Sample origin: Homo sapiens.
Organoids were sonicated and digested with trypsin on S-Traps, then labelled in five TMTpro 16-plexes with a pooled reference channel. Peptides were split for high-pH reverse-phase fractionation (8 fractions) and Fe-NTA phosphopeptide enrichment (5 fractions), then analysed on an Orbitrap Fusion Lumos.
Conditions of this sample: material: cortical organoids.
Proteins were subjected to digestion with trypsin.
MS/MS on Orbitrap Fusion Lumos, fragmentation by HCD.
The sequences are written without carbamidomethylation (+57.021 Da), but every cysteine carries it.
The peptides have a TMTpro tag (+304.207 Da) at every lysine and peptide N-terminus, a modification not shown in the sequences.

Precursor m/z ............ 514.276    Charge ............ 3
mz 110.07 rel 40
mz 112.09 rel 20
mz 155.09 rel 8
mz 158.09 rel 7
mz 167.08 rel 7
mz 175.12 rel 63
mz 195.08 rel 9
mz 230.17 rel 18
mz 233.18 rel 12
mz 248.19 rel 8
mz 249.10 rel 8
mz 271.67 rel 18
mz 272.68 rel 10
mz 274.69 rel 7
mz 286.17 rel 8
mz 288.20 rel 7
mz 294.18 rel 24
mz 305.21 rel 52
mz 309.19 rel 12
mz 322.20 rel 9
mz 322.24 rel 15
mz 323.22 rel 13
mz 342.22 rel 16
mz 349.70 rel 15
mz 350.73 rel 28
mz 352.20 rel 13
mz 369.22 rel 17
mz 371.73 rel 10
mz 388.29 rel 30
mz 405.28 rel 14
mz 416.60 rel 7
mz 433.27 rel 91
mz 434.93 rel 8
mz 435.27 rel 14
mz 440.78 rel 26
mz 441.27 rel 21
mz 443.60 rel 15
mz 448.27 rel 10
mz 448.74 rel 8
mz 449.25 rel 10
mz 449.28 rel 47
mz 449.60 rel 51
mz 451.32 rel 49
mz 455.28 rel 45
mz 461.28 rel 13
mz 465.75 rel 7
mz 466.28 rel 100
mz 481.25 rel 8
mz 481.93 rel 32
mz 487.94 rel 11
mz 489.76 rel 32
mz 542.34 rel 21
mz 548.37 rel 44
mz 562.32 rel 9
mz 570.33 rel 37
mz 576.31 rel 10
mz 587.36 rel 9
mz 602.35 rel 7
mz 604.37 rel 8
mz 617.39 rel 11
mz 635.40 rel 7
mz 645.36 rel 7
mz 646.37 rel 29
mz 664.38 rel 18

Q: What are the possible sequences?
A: {"QHQQS(ph)PK": 0.99}

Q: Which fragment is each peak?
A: 451.32 (y1) | 548.37 (y2) | 274.69 (y2++) | 433.27 (b1) | 570.33 (b2) | 349.70 (b3++) | 617.39 (y3-H3PO4) | 405.28 (a1) | 542.34 (a2) | 110.07 (imm(H)) | 305.21 (intact tag)

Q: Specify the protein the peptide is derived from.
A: BRCA2-interacting transcriptional repressor EMSY (EMSY, Q7Z589), residues 403 to 409.

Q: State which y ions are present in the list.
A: y1 and y2.

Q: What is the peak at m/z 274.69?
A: It is y2++ at m/z 274.69: the last 2 residues (PK), charge 2+.